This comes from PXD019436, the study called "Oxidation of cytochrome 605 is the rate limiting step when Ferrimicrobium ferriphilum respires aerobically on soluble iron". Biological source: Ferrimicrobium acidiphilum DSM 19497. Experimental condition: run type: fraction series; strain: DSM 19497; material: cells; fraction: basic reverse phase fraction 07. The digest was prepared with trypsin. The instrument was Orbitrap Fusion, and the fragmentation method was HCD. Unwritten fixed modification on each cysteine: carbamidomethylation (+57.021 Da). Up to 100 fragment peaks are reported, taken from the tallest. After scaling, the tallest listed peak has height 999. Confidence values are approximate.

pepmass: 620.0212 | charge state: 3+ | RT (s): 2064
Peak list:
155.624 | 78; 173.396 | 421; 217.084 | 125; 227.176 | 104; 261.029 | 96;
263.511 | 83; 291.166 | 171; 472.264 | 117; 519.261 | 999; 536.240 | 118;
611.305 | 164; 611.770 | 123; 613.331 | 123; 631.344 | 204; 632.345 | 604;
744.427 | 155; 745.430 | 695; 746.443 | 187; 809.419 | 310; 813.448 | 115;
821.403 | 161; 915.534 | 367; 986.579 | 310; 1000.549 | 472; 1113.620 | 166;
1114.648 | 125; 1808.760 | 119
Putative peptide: SKGISGTIQAGILLPMSGK [0.99]
Mods: none | Formula: C81H144N22O25S | Calculated mass: 1857.0394 Da | Bonds covered: 9 of 18 | Measured neutral mass: 1857.042 Da
Peaks accounted for: 519.261 y5, 745.430 y7, 632.345 y6, 1000.549 b11, 915.534 y9, 986.579 y10, 631.344 b7, 291.166 y3, 1113.620 b12, 744.427 b8, 1114.648 y11, 613.331 b7-H2O, 472.264 b10^2+, 813.448 y17-NH3^2+, 227.176 IL internal